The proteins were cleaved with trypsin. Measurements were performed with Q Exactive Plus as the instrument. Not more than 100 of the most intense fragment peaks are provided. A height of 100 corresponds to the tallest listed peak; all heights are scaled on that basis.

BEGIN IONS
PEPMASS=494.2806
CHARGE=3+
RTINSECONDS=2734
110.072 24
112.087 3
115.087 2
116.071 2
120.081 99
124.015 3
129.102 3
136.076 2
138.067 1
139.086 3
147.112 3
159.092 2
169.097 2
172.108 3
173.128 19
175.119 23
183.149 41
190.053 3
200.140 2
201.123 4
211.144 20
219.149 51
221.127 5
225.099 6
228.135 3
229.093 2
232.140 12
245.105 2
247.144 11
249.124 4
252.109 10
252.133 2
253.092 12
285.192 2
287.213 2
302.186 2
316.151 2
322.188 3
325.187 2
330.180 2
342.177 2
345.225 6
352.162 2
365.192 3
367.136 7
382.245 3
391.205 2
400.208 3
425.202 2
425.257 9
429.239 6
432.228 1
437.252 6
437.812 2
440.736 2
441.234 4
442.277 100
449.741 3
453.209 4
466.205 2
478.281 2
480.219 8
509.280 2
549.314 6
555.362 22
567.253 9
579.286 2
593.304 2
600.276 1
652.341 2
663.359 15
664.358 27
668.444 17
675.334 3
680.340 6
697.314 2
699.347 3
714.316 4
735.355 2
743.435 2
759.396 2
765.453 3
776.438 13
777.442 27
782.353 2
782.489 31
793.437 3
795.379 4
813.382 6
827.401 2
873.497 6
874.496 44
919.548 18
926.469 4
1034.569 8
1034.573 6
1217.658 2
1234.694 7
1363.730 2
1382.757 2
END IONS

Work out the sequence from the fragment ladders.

Precursor m/z 494.2806, charge 3+, neutral mass 1479.820 Da.

y series | from C-terminus | start H2O + H+ (19.018):
y1 175.119: +156.101 = R
y2 232.140: +57.021 = G
y3 345.225: +113.085 = L/I
y4 442.277: +97.052 = P
y5 555.362: +113.085 = L/I
y6 668.444: +113.082 = L/I
y7 782.489: +114.045 = N
y8 919.548: +137.059 = H
y9 1034.573: +115.025 = D
y11 1234.694: +200.121 = a gap that could be L/I + S, or T + V
Beyond the last y ion, up to the whole peptide (MH+): 246.13 = a gap that could be F + V

b series, N-terminal residue first, counted from a proton (1.007):
b2 247.144: +246.137 = a gap that could be F + V
b? 699.347: +452.203 = a stretch that the mass alone does not identify
b? 813.382: +114.035 = N
b? 926.469: +113.087 = L/I

Combined: {246.137}{200.121}DHNLLPLGR. These steps give only the mass of each gap. L is written for L/I.

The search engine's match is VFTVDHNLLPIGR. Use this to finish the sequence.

Gap 246.137 -> VF (246.137)
Gap 200.121 -> TV (200.116)
The peptide's calculated mass is 1479.820 Da.

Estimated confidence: 0.99
Matched peaks: 175.12 y(1), 232.14 y(2), 345.23 y(3), 442.28 y(4), 555.36 y(5), 668.44 y(6), 782.49 y(7), 919.55 y(8), 1034.57 y(9), 1234.69 y(11), 247.14 b(2), 699.35 b(6), 813.38 b(7), 926.47 b(8), 509.28 y(9)-NH3 2+, 1217.66 y(11)-NH3, 330.18 b(3)-H2O, 795.38 b(7)-H2O, 219.15 a(2), 173.13 int. TV-CO, 200.14 int. NL-CO, 201.12 int. TV, 221.13 int. FT-CO, 225.10 int. DH-CO, 228.14 int. NL, 249.12 int. FT, 252.11 int. HN, 253.09 int. DH, 316.15 int. TVD, 352.16 int. VDH, 365.19 int. HNL, 367.14 int. DHN, 453.21 int. TVDH, 466.21 int. VDHN, 478.28 int. HNLL, 480.22 int. DHNL, 110.07 immonium H, 112.09 immonium R-NH3, 120.08 immonium F
Probable co-eluting peptide: IPLNNIFR/2 at m/z 493.79, with 211.14 b(2), 322.19 y(2), 549.31 y(4), 663.36 y(5), 776.44 y(6), 873.50 y(7)